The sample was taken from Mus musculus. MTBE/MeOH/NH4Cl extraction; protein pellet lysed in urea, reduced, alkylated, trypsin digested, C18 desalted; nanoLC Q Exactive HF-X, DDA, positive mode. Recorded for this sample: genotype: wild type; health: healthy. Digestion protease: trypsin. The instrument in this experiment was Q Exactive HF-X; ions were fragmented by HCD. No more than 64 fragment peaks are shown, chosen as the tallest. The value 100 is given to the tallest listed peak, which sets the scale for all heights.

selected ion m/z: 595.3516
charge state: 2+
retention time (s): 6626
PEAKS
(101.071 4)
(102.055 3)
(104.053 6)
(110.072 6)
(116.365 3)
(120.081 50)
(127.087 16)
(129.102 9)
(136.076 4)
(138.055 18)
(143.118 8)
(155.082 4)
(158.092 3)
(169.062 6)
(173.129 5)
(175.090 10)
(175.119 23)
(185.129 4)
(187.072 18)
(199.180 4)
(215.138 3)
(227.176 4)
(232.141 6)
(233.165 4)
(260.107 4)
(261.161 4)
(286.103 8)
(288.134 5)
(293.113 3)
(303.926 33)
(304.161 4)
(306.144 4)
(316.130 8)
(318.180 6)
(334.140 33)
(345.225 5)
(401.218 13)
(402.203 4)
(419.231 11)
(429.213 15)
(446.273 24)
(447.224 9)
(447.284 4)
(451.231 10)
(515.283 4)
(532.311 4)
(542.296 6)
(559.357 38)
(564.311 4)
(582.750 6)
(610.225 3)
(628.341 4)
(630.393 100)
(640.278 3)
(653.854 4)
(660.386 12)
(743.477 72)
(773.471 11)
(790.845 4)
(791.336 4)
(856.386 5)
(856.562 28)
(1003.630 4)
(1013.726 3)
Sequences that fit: {"EGFLLALTLGR": "high"}
PTMs: none | Theoretical neutral mass: 1188.6867 Da | Bonds covered: 9 of 10 | Protein: N-acetyl-D-glucosamine kinase (Nagk, Q9QZ08) | Species: Mus musculus | Residues whose order the peaks leave open: E1-G2
Annotated peaks: y6+ 630.39, y7+ 743.48, imm. F 120.08, y5+ 559.36, b3+ 334.14, y8+ 856.56, y4+ 446.27, y1+ 175.12, b2+ 187.07, b4-H2O+ 429.21, a4+ 419.23, b4+ 447.22, b3-H2O+ 316.13, b5-H2O+ 542.30, y2+ 232.14, internal-GFL 318.18, b2-H2O+ 169.06, y3+ 345.23, internal-LL 227.18, internal-FL 261.16, internal-LL-CO 199.18, y9+ 1003.63, internal-FL-CO 233.17, internal-LA 185.13, a3+ 306.14, a1+ 102.06, internal-LT 215.14, y1-NH3+ 158.09